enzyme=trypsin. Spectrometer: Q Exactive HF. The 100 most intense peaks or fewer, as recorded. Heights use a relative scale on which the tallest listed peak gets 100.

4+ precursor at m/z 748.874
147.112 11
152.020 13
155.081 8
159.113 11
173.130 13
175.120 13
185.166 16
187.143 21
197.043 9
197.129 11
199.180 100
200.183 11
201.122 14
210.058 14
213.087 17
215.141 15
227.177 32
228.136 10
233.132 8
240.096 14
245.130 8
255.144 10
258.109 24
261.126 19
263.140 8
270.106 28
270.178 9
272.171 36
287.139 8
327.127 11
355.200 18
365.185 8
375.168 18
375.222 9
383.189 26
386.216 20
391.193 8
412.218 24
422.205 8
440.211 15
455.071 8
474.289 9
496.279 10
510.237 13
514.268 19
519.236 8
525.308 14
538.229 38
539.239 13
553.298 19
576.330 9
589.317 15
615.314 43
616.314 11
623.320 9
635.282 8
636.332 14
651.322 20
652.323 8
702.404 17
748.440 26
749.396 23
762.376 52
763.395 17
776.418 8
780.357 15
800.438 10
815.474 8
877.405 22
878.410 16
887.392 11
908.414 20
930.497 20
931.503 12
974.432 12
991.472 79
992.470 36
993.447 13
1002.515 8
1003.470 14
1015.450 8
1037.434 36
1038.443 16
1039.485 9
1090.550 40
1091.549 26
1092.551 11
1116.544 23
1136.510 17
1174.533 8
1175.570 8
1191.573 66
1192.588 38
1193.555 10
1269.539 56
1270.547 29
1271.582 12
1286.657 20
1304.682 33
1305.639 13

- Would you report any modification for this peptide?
  Yes. The peptide carries the following: oxidation on M1.

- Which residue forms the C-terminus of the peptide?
  The residue is arginine (R).

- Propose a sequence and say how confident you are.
  M(ox)LNYIEQEVIGPDGLITVNDFTQNPR (secure)

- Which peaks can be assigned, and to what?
  y(8)+ = 991.472; y(10)+ = 1191.573; y(6)+ = 762.376; y(5)+ = 615.314; b(4)+ = 538.229; y(2)+ = 272.171; y(8)+ isotope = 992.470; y(11)+ = 1304.682; internal-GPD = 270.106; internal-IGPD = 383.189; y(7)+ = 877.405; b(5)+ = 651.322; y(11)-H2O+ = 1286.657; y(3)+ = 386.216; b(7)+ = 908.414; y(4)+ = 514.268; b(2)+ = 261.126; b(3)+ = 375.168; b(9)+ = 1136.510; y(7)+ isotope = 878.410; b(6)+ = 780.357; y(1)+ = 175.120; a(4)+ = 510.237; y(8)-NH3+ = 974.432; internal-GPDG = 327.127; y(5)+ isotope = 616.314; b(2)-CH4SO+ = 197.129; y(2)-NH3+ = 255.144; internal-PDGLI = 496.279; a(5)+ = 623.320; a(2)+ = 233.132; b(5)+ isotope = 652.323; y(10)-NH3+ = 1174.533

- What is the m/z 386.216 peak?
  m/z: 386.216 | Ion: y(3)+ | Description: the last 3 residues (NPR), charge 1+

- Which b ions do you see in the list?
  b2, b3, b4, b5, b6, b7 and b9.